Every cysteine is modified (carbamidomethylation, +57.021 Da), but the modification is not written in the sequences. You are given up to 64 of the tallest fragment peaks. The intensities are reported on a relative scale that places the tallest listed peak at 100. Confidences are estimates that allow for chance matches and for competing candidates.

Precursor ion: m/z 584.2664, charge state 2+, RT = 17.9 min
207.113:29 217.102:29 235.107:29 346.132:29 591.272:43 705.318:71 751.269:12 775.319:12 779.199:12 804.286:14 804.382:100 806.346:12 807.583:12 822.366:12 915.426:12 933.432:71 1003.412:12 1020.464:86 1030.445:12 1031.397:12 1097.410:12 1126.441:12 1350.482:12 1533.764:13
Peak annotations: y5+ at 591.27, y6+ at 705.32, y7+ at 804.38, y8+ at 933.43, y9+ at 1020.46, b2+ at 235.11, y8-H2O+ at 915.43, b7-H2O+ at 775.32, a2+ at 207.11
Candidates, best first:
1) FSEVNESAER (prob. 99%)
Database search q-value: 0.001; Species: Cicer arietinum

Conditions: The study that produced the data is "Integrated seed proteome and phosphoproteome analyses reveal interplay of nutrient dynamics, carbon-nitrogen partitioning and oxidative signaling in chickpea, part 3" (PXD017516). Sample organism: Cicer arietinum. Phosphoproteome study of chickpea seeds across three sequential developmental phases (nutrient synthesis, accumulation and utilization), spanning the photoheterotrophic developing seed to mature and germinating seeds. TiO2-enriched phosphopeptides from each phase were analysed in triplicate. Digestion: trypsin. Note that the instrument was TripleTOF 6600.